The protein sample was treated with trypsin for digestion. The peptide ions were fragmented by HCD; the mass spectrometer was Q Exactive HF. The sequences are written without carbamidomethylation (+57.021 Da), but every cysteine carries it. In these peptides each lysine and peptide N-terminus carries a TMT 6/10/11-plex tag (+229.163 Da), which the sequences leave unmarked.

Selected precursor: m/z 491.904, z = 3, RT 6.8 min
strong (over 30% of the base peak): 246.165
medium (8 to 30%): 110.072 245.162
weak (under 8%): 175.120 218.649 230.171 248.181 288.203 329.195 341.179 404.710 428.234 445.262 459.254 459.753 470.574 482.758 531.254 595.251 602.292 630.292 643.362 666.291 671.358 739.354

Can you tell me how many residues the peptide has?
Peptide length = 11 residues.

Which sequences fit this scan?
TNPEHASDAM(+15.99)R
Match probability: 99%
Other candidates: none found

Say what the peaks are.
imm H at 110.072; y1 at 175.120; intact tag at 230.171; y3-CH4SO at 329.195; b5(2+) at 404.710; b2-NH3 at 428.234; b2 at 445.262; precursor-CH4SO(3+) at 470.574; y5-CH4SO at 531.254; y5 at 595.251; y6-CH4SO at 602.292; a4 at 643.362; y6 at 666.291; b4 at 671.358; y7-CH4SO at 739.354

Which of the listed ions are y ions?
y1, y5 and y6.

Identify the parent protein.
RNA binding motif protein 3 (Rbm3, A0A8I5ZVH4), residues 55 to 65.